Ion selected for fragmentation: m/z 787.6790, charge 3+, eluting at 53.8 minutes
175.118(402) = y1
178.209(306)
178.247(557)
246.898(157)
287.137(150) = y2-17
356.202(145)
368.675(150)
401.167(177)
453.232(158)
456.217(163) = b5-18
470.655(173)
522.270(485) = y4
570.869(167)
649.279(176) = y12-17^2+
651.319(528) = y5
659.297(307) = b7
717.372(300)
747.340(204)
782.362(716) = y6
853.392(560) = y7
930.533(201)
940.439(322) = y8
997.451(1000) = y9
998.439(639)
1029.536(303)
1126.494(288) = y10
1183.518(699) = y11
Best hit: TSADVNAMLSGMGEGSAMEAFER
Reliability: probable
Close rivals: none close
Mods: none | Chemical formula: C95H153N27O37S3 | Theoretical neutral mass: 2360.0083 Da | Backbone bonds with an ion: 10 of 22 | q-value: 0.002 | Source protein: Uncharacterized protein (I4F81_005694, A0ACC3BYZ2) | Precursor neutral mass: 2360.015 Da | Residues the ladder does not order: T1-A7, M8-M12, A20-E22

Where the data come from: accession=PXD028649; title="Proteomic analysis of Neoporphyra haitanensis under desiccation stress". Sample species: Pyropia haitanensis. The protease here was trypsin. Measured on Orbitrap Fusion Lumos (HCD).